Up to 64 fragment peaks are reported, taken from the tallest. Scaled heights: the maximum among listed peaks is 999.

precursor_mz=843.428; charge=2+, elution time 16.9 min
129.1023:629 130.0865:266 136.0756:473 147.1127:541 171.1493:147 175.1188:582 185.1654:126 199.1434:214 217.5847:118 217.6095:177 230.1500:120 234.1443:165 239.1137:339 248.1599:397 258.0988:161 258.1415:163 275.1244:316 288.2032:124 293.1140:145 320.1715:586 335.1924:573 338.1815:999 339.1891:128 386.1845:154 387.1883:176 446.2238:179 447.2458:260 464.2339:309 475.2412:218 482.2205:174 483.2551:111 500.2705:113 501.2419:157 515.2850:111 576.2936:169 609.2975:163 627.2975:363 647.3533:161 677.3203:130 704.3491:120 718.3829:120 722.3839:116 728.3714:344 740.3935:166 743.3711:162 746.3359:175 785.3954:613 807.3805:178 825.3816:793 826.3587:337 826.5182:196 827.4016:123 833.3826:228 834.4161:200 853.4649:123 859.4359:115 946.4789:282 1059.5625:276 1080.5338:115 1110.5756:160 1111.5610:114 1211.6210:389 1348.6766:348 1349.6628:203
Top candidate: SLHHTQELLYESTK
Confidence: near certain
Modifications: none
Chemical formula: C74H116N20O25
Calculated monoisotopic mass: 1684.8420 Da
Matched intensity: 59%
Backbone bonds with an ion: 12 of 13
Organism: Mus musculus
Observed mass: 1684.841 Da
Marked peaks:
129.1023 629 y1-H2O
130.0865 266 y1-NH3
136.0756 473 imm. Y
147.1127 541 y1
171.1493 147 ?
175.1188 582 ?
185.1654 126 ?
199.1434 214 ?
217.5847 118 ?
217.6095 177 ?
230.1500 120 y2-H2O
234.1443 165 ?
239.1137 339 internal HT
248.1599 397 y2
258.0988 161 ?
258.1415 163 ?
275.1244 316 internal HH
288.2032 124 ?
293.1140 145 internal YE
320.1715 586 b3-H2O
335.1924 573 y3
338.1815 999 b3
339.1891 128 ?
386.1845 154 ?
387.1883 176 ?
446.2238 179 y4-H2O
447.2458 260 a4
464.2339 309 y4
475.2412 218 b4
482.2205 174 ?
483.2551 111 ?
500.2705 113 ?
501.2419 157 ?
515.2850 111 ?
576.2936 169 b5
609.2975 163 y5-H2O
627.2975 363 y5
647.3533 161 ?
677.3203 130 ?
704.3491 120 b6
718.3829 120 ?
722.3839 116 y6-H2O
728.3714 344 ?
740.3935 166 y6
743.3711 162 y12++
746.3359 175 ?
785.3954 613 ?
807.3805 178 ?
825.3816 793 ?
826.3587 337 ?
826.5182 196 ?
827.4016 123 ?
833.3826 228 b7
834.4161 200 prec-H2O++
853.4649 123 y7
859.4359 115 ?
946.4789 282 b8
1059.5625 276 b9
1080.5338 115 ?
1110.5756 160 y9
1111.5610 114 ?
1211.6210 389 y10
1348.6766 348 y11
1349.6628 203 ?

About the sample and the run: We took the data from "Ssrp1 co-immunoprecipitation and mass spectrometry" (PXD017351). In terms of species, the sample is from Mus musculus. The sample: strain: E14 embryonic stem cells; material: cells; treatment: control: 3HA tag only (empty pCAG-3HA); extract: anti-HA immunoprecipitation. Peptides were generated by digestion with trypsin. Acquisition: HCD on Q Exactive.